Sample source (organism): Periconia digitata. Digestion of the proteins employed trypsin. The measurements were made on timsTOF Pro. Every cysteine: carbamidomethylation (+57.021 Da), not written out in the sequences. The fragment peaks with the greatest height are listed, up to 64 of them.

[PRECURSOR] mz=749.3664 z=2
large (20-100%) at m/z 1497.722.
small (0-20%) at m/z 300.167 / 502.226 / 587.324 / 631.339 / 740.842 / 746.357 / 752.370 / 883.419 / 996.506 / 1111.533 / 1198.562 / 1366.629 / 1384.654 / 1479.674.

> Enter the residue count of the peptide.
It contains 12 residues.

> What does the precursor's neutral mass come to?
The value is 1496.718 Da, the product of (m/z − 1.00728) and 2.

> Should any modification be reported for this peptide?
None.

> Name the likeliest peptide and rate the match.
IWSDIHDLDEVR
Confidence in the match: firm
Competing matches: none

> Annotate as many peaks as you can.
parent: 1497.722
y_10: 1198.562
y_11: 1384.654
y_7: 883.419
y_6: 746.357
b_4: 502.226
b_2: 300.167
parent-NH3^2: 740.842
y_11-H2O: 1366.629
y_5: 631.339
b_6: 752.370
y_9: 1111.533
y_8: 996.506

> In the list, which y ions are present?
y5, y6, y7, y8, y9, y10 and y11.